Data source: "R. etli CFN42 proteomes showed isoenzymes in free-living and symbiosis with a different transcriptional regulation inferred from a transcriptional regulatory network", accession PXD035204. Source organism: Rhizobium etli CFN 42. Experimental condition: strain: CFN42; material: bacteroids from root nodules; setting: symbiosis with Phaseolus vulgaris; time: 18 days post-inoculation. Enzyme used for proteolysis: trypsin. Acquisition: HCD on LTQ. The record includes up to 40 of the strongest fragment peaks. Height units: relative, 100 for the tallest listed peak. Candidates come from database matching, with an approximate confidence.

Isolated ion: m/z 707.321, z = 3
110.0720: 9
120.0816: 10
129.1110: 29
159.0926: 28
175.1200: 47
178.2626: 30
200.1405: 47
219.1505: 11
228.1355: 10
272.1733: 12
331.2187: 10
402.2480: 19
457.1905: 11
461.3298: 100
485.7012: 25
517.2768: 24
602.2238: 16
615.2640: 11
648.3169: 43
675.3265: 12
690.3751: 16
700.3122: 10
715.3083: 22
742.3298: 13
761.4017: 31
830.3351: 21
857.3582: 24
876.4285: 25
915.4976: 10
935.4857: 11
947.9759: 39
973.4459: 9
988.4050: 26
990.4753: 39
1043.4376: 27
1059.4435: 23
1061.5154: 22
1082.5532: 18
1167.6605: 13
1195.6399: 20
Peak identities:
y1: 175.1200
y3: 402.2480
y4: 517.2768
y5: 648.3169
y6: 761.4017
y7: 876.4285
y8: 990.4753
y9: 1061.5154
b5: 602.2238
b6: 715.3083
b7: 830.3351
b9: 988.4050
b10: 1059.4435
y8-NH3: 973.4459
b8-H2O++: 457.1905
b9-H2O++: 485.7012
int. NL-CO: 200.1405
int. NL: 228.1355
Imm-H: 110.0720
Top candidate: HDYEGLDTGAANDLMDNLR
Conf.: 99%
Next best: none close
Modifications: none; Chemical formula: C87H134N26O34S; Bond coverage: 12 of 18; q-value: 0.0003; Observed mass: 2118.941 Da